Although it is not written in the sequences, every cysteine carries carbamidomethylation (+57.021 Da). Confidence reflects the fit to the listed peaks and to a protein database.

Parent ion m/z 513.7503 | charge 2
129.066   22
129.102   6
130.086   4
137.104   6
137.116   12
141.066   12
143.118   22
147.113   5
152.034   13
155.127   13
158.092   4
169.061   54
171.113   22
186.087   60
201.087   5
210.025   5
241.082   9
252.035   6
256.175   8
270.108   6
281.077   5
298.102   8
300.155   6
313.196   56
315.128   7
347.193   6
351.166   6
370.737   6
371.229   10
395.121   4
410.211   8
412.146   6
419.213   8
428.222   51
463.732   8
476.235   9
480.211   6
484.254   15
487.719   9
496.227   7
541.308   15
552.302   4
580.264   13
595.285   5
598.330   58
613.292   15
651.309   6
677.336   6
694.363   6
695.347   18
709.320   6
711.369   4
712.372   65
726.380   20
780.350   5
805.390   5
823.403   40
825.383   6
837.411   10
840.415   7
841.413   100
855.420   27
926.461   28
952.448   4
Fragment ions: 137.116 -> y(1)-H2O, 143.118 -> internal GL-CO, 155.127 -> y(1), 158.092 -> a(2), 169.061 -> b(2)-NH3, 171.113 -> internal GL, 186.087 -> b(2), 256.175 -> y(2), 298.102 -> b(3)-NH3, 313.196 -> y(3), 315.128 -> b(3), 410.211 -> y(4)-H2O, 412.146 -> b(4)-NH3, 428.222 -> y(4), 476.235 -> y(9)-H2O++, 541.308 -> y(5), 598.330 -> y(6), 694.363 -> y(7)-H2O, 695.347 -> y(7)-NH3, 712.372 -> y(7), 823.403 -> y(8)-H2O, 841.413 -> y(8), 952.448 -> y(9)-NH3
Match: GQENGLDGTK(+8), near certain
Modified residues: a heavy SILAC label on K10; Molecular formula: C34[13C]6H67N11[15N]2O18; Theoretical neutral mass: 1025.4869 Da; Error: -0.8 ppm; Share of listed intensity explained: 64%; Species: Homo sapiens; Measured neutral mass: 1025.486 Da; Stretches of unproven order: G1-Q2

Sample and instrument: Species sampled: Homo sapiens. Sample details: strain: HEK293T; material: cells; extract: FLAG pull-down of PP7-tagged RNA. The peptides result from digestion with trypsin. Mass spectrometer Orbitrap Fusion, fragmentation HCD.